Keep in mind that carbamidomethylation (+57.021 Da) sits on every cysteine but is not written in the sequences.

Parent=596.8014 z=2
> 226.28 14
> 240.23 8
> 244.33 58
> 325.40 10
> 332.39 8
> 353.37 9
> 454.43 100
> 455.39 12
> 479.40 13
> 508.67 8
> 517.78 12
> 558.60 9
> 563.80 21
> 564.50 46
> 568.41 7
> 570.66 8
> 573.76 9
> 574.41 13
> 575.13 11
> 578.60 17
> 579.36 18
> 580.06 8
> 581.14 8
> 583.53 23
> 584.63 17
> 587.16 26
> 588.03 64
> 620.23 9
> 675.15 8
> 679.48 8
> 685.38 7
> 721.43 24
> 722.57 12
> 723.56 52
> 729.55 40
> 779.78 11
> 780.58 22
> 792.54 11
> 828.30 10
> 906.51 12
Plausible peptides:
#1 ASQNAELFNAK (confidence 0.99)
Modifications: none
Chemical formula: C51H81N15O18
Error: -0.1 ppm
Backbone bonds with an ion: 6 of 10
Observed mass: 1191.588 Da
Residues whose order the peaks leave open: A1-S2, E6-L7, N9-K11
Peak annotations:
* 332.39 = y3
* 479.40 = y4
* 517.78 = y9(2+)
* 588.03 = precursor-H2O(2+)
* 721.43 = y6
* 722.57 = y6 13C
* 792.54 = y7
* 906.51 = y8

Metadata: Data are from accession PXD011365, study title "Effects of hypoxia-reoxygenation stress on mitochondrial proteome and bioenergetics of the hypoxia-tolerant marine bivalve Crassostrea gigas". organism=Magallana gigas. Sample details: material: gill mitochondria; extract: phosphoprotein-enriched mitochondrial proteins. Enzyme: trypsin. Low-resolution MS/MS; allow 0.5 m/z on fragment masses.